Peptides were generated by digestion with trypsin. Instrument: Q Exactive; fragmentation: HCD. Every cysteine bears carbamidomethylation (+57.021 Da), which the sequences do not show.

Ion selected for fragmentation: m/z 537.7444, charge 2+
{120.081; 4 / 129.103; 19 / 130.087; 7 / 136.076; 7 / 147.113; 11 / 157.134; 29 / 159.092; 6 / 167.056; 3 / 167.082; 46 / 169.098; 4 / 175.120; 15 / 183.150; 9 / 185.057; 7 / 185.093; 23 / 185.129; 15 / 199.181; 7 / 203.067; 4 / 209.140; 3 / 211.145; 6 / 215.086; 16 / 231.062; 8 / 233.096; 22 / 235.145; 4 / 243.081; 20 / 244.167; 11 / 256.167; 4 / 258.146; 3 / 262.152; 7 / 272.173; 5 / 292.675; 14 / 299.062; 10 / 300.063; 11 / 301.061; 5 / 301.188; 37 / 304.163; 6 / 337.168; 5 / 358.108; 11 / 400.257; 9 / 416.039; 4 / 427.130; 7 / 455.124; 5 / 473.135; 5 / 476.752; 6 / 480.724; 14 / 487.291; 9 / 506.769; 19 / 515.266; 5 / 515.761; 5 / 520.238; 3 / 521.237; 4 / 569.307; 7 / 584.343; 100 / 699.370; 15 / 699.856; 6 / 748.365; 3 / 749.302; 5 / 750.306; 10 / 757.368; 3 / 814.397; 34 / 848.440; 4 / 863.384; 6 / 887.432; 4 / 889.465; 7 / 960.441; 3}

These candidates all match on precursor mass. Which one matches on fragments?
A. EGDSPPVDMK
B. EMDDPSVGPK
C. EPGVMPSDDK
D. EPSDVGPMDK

Option B. Matched b and y ions by option: 1 for A, 9 for B, 1 for C and 1 for D.

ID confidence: 0.99
Interpreted peaks: y1-H2O 129.103, y1-NH3 130.087, y1 147.113, internal PS-H2O 167.082, internal PS 185.093, internal DD-CO 203.067, internal DD 231.062, a2 233.096, y5-H2O++ 235.145, b2-H2O 243.081, y2 244.167, y6++ 292.675, y3 301.188, b3-H2O 358.108, y4 400.257, b4-H2O 473.135, y5 487.291, y6 584.343, y7 699.370, y8 814.397